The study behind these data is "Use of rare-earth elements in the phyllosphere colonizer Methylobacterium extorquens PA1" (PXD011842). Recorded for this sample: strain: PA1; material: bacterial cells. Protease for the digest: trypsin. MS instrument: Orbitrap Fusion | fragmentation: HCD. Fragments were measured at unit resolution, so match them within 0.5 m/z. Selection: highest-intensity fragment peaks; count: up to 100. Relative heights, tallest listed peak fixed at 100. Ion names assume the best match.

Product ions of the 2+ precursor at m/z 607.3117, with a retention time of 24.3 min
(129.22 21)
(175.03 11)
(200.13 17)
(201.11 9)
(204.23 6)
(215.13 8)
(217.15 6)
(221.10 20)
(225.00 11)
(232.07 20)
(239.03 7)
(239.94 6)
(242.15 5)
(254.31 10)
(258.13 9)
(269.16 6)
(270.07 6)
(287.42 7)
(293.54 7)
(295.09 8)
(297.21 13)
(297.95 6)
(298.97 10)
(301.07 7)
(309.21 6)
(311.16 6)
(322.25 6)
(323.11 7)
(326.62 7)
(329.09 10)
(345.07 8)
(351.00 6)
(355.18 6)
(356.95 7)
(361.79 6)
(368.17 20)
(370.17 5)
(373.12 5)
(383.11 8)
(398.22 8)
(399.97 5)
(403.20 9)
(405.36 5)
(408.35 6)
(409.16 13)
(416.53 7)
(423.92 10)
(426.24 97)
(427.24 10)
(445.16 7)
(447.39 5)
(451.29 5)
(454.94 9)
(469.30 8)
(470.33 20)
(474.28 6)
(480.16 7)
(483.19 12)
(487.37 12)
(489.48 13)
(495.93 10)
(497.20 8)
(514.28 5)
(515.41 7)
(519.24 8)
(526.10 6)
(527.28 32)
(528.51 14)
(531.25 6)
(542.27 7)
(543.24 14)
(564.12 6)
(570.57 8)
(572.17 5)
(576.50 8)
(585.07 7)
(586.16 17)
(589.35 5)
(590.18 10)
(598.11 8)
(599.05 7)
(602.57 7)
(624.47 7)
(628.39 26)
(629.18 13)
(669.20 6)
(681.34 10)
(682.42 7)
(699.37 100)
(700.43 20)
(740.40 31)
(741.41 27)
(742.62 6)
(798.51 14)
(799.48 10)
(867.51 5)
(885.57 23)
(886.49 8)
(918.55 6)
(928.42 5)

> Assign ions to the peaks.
{"y1": 175.03, "y2": 232.07, "y4": 426.24, "y5": 527.28, "y6": 628.39, "y7": 699.37, "y8": 798.51, "y9": 885.57, "b2": 129.22, "b3": 200.13, "b6": 515.41, "y2-NH3": 215.13, "y4-H2O": 408.35, "b5-H2O": 398.22, "b6-H2O": 497.20, "b4 or y3": 329.09, "y4 M+1": 427.24, "y7 M+1": 700.43, "y9 M+1": 886.49}

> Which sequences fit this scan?
#1 AGAESVATTPPGR | high, 99%

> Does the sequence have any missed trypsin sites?
Missed sites: 0.

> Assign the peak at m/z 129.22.
The peak at m/z 129.22 is the ion b2, which here means the first 2 residues (AG), charge 1+.